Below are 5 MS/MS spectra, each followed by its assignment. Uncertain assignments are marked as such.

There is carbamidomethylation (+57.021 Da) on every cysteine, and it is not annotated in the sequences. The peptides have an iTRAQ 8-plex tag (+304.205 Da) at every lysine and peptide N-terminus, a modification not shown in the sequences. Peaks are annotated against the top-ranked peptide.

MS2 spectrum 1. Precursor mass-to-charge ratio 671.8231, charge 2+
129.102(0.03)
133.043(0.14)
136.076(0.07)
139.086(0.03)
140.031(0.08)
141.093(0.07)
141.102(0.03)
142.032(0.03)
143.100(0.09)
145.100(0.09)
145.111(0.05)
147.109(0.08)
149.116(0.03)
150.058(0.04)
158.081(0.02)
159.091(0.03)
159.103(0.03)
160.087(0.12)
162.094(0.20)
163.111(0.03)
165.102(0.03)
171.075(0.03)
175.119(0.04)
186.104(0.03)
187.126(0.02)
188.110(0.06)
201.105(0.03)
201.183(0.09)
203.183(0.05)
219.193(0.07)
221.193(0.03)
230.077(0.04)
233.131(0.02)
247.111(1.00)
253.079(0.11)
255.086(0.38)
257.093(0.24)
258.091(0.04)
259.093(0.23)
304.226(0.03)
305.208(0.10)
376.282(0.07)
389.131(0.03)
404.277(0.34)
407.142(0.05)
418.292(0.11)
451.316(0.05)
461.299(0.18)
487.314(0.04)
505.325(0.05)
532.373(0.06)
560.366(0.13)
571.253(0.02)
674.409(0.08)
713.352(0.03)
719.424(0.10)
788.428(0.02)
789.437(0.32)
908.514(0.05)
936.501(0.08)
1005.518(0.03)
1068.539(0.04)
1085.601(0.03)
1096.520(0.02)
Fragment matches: 150.058 -> y1 +M | 247.111 -> y2 +P | 407.142 -> y3 +C | 404.277 -> b1 +V | 461.299 -> b2 +G | 560.366 -> b3 +V | 674.409 -> b4 +N | 789.437 -> b5 +D | 936.501 -> b6 +F | 1096.520 -> b7 +C | 389.131 -> y3-H2O | 376.282 -> a1 | 532.373 -> a3 | 908.514 -> a6 | 1068.539 -> a7 | 230.077 -> int ND | 258.091 -> int CP | 133.043 -> imm(C(cam)) | 305.208 -> whole tag
Candidates:
* VGVNDFCPM, confident, 99%
Theoretical neutral mass: 1341.6364 Da | Error: -3.5 ppm | Protein: Biglycan (BGN, P21810) | Protein's organism: Homo sapiens

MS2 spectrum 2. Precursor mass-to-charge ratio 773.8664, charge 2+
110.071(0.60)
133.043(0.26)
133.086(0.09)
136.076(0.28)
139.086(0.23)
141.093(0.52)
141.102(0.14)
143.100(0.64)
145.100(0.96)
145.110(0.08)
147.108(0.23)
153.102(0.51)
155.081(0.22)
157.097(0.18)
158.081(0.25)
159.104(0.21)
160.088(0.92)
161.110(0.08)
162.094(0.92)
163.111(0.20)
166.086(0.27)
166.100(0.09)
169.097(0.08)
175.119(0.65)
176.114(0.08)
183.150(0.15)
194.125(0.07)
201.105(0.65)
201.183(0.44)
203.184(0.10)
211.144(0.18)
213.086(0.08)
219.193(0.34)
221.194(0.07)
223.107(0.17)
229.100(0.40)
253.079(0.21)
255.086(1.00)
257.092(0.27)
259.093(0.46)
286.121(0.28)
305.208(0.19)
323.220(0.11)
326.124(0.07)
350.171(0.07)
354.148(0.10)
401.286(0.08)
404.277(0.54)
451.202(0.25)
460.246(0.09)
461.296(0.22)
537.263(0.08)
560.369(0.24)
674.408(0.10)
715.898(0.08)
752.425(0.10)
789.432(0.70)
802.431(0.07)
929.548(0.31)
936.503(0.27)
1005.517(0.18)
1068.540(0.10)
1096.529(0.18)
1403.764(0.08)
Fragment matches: 166.086 -> y1 +F | 223.107 -> y2 +G | 354.148 -> y3 +M | 451.202 -> y4 +P | 404.277 -> b1 +V | 461.296 -> b2 +G | 560.369 -> b3 +V | 674.408 -> b4 +N | 789.432 -> b5 +D | 936.503 -> b6 +F | 1096.529 -> b7 +C | 1068.540 -> a7 | 133.043 -> imm(C(cam)) | 305.208 -> whole tag
Candidates:
* VGVNDFCPMGF, confident, 99%
Theoretical neutral mass: 1545.7263 Da | Error: -5.2 ppm | Protein: Biglycan (BGN, P21810) | Protein's organism: Homo sapiens

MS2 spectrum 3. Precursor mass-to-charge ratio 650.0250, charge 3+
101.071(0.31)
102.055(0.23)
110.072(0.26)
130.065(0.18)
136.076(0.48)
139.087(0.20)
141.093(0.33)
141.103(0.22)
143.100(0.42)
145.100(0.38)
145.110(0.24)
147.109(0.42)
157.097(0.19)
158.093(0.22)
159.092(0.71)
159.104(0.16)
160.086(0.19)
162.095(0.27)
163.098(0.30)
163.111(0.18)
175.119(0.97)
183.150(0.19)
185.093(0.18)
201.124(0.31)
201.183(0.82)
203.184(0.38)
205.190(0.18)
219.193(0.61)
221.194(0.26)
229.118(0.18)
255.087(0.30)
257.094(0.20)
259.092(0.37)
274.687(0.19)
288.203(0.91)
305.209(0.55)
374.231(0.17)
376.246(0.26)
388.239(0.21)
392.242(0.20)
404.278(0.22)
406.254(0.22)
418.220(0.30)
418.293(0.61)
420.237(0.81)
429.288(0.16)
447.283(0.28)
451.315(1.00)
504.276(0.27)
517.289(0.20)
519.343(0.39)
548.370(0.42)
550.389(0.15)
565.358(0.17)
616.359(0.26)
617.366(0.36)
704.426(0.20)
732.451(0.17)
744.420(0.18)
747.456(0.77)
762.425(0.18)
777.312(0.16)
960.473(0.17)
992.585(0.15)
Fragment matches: 175.119 -> y1 +R | 288.203 -> y2 +L | 504.276 -> y4 +SE | 617.366 -> y5 +I | 960.473 -> y8 +NND | 519.343 -> b2 +TL | 747.456 -> b4 +LD | 158.093 -> y1-NH3 | 101.071 -> imm(Q) | 102.055 -> imm(E)
Candidates:
* TLLDLQNNDISELR, confident, 99%
Theoretical neutral mass: 1947.0580 Da | Error: -2.5 ppm | Protein: Biglycan (BGN, P21810) | Protein's organism: Homo sapiens

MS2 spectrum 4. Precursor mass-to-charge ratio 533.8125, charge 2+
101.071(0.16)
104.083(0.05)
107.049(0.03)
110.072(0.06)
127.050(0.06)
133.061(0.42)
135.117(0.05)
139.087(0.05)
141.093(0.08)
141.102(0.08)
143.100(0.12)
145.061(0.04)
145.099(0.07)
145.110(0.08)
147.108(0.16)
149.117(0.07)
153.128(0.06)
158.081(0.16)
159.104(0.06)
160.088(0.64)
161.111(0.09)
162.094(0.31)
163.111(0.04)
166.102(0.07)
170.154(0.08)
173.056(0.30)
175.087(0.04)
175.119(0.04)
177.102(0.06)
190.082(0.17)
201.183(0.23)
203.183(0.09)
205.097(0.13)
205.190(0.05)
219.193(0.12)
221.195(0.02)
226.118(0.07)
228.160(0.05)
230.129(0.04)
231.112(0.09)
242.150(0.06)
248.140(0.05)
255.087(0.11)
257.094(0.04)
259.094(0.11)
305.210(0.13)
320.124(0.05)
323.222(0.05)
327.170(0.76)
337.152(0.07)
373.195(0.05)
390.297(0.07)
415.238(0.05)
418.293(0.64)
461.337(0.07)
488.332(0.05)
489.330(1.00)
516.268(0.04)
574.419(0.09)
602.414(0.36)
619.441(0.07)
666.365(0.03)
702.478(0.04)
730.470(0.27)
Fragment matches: 133.061 -> y1 +N | 190.082 -> y2 +G | 337.152 -> y3 +F | 418.293 -> b1 +L | 489.330 -> b2 +A | 602.414 -> b3 +I | 730.470 -> b4 +Q | 173.056 -> y2-NH3 | 320.124 -> y3-NH3 | 390.297 -> a1 | 461.337 -> a2 | 574.419 -> a3 | 702.478 -> a4 | 101.071 -> imm(Q) | 305.210 -> whole tag
Candidates:
* LAIQFGN, confident, 98%
Theoretical neutral mass: 1065.6125 Da | Error: -2.0 ppm | Protein: Biglycan (BGN, P21810) | Protein's organism: Homo sapiens

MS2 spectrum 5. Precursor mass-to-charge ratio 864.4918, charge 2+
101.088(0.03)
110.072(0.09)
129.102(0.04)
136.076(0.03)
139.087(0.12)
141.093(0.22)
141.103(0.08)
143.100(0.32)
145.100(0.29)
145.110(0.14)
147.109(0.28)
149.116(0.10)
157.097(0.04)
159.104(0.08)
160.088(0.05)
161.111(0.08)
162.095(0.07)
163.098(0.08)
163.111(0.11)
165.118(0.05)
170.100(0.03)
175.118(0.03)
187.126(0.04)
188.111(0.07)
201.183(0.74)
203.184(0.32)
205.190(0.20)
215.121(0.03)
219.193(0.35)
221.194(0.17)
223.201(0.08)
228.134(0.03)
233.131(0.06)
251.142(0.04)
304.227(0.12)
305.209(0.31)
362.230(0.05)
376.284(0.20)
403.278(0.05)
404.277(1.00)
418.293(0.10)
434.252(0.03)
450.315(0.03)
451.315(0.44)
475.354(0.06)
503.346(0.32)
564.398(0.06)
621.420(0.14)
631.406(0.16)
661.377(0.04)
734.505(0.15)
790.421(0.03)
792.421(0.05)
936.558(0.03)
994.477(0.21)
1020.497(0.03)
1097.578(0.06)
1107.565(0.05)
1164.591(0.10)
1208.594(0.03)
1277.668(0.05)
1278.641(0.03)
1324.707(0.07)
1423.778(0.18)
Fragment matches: 451.315 -> y1 +K | 564.398 -> y2 +L | 621.420 -> y3 +G | 734.505 -> y4 +L | 936.558 -> y6 +SD | 1324.707 -> y9 +VQ[+0.9840]C | 404.277 -> b1 +V | 503.346 -> b2 +V | 792.421 -> b4 +Q[+0.9840]C | 994.477 -> b6 +SD | 1107.565 -> b7 +L | 1164.591 -> b8 +G | 1277.668 -> b9 +L | 1208.594 -> y8-NH3 | 376.284 -> a1 | 475.354 -> a2 | 305.209 -> whole tag
Candidates:
* VVQ[+0.9840]CSDLGLK, doubtful, 30%

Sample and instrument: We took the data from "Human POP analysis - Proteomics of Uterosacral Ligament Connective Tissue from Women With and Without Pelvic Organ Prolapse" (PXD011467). Species of origin: Homo sapiens. Conditions of this sample: material: uterosacral ligament connective tissue. The enzyme used for digestion was trypsin. Measurements were performed with Q Exactive as the instrument.